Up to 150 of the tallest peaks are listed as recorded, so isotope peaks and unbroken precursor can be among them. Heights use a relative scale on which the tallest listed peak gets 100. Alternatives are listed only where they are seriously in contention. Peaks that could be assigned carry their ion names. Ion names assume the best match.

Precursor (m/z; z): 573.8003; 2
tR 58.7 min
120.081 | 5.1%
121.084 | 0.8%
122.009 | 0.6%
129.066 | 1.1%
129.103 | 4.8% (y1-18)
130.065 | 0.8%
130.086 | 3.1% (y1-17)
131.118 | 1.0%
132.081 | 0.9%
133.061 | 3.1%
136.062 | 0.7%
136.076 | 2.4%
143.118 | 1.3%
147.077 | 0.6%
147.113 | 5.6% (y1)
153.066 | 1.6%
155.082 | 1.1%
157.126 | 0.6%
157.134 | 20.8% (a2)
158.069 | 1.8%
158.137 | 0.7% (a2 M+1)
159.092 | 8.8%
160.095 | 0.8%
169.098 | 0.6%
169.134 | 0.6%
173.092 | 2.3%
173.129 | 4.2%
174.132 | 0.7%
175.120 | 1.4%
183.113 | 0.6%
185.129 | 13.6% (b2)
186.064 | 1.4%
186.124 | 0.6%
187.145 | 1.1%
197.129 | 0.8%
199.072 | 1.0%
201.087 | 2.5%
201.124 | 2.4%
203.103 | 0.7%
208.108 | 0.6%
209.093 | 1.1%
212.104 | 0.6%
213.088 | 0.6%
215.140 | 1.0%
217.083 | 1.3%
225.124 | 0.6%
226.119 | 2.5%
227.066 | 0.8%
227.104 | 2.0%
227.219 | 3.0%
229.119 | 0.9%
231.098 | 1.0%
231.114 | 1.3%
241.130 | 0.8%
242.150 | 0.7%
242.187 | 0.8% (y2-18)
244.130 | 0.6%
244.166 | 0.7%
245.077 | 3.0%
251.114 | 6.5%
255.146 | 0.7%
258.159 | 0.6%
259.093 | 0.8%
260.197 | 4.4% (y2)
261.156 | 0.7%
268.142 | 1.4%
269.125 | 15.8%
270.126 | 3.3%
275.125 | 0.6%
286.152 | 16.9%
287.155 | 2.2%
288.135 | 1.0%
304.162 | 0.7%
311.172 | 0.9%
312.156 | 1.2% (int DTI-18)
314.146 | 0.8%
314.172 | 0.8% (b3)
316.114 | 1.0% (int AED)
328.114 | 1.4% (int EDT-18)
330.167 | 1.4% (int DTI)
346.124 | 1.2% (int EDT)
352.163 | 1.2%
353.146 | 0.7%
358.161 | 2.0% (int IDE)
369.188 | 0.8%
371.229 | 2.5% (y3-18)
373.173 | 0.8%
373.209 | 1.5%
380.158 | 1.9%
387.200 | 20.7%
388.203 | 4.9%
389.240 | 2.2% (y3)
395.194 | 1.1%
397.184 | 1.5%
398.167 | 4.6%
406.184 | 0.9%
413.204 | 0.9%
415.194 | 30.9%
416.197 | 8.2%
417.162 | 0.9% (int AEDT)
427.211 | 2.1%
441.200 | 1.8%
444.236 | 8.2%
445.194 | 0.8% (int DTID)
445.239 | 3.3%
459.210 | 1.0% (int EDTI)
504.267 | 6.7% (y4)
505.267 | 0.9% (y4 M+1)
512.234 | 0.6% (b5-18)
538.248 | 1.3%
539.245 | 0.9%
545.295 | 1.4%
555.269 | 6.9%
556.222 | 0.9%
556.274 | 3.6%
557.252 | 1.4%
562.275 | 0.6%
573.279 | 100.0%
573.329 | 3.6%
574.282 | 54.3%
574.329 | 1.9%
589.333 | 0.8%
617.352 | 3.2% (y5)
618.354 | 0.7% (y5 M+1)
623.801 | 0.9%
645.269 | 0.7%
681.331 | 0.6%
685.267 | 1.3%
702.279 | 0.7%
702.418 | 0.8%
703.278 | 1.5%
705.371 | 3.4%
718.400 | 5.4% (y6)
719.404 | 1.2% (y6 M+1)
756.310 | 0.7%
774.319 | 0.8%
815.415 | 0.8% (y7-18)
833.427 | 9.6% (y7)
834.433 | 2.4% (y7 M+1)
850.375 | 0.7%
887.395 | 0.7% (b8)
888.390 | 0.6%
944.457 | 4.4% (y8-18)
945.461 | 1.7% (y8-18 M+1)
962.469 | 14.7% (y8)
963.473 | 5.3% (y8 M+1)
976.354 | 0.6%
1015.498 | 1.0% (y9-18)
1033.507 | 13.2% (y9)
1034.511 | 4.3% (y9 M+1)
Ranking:
1) LAEDTIDELK (0.99)
PTMs: none
Molecular formula: C49H83N11O20
Precursor error: +3.9 ppm
Cleavages seen: 9 of 9
Observed mass: 1145.586 Da
Residues the ladder does not order: none

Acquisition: Derived from Danio rerio. Cleaved with trypsin. Fragmentation: HCD.